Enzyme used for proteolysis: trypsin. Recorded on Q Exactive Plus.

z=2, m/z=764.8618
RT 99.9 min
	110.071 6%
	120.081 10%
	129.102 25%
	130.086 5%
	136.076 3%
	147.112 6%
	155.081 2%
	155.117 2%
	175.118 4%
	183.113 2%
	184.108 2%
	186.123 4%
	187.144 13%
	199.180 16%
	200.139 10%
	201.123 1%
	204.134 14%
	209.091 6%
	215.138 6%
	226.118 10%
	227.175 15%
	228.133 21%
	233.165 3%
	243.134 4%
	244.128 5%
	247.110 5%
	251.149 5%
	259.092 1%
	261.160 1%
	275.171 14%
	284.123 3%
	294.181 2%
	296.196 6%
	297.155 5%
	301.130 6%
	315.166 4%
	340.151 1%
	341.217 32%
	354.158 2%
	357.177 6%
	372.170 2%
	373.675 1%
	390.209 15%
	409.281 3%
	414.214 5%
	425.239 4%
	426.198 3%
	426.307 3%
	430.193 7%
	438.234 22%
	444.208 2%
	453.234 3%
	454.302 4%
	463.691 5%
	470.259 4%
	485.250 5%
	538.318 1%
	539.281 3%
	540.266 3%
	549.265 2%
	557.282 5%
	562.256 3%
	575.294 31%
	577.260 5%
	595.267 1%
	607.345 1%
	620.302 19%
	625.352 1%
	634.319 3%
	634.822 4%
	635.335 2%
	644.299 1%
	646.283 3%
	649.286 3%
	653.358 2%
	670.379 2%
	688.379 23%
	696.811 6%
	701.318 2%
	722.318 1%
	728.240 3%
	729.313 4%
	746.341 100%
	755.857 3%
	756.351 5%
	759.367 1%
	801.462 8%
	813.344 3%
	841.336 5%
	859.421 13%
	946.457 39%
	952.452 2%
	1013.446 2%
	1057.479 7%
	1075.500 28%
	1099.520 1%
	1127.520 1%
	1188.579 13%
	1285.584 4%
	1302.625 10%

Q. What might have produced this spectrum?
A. DKADFC(triox)IIHYAGK
Est. probability: 90%
Other possibilities: -

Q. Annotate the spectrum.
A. 575.294 y5 | 129.102 y1-H2O | 688.379 y6 | 438.234 y4 | 204.134 y2 | 275.171 y3 | 226.118 b2-H2O | 120.081 Imm-F | 801.462 y7 | 430.193 b4 | 147.112 y1 | 110.071 Imm-H | 414.214 int. IHY | 244.128 b2 | 577.260 b5 | 485.250 int. IHYA | 841.336 b7 | 130.086 y1-NH3 | 756.351 precursor-NH3²⁺ | 297.155 b3-H2O | 1285.584 y11 | 186.123 y2-H2O | 315.166 b3 | 813.344 a7 | 755.857 precursor-H2O²⁺ | 136.076 Imm-Y | 549.265 a5 | 952.452 y8 | 1099.520 y9